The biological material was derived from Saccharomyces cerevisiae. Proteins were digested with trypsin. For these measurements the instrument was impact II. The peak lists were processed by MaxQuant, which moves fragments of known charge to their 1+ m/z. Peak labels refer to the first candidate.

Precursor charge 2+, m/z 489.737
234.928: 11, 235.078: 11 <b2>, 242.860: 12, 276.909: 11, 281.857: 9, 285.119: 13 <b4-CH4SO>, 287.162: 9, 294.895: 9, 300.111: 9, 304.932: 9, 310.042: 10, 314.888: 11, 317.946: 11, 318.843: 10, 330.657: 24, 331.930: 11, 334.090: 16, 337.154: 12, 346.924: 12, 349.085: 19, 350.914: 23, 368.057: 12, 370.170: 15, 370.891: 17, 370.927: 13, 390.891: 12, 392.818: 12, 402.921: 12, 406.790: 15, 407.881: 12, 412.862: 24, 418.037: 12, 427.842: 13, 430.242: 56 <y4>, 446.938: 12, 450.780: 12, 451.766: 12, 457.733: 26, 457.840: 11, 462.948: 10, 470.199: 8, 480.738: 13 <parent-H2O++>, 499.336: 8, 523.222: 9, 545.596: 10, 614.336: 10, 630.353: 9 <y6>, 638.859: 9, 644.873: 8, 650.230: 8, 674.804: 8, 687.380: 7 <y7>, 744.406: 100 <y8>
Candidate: SM[+15.9949]GGSITPGR (prob. 65%); alternatively other (prob. 35%)
Precursor neutral mass: 977.459 Da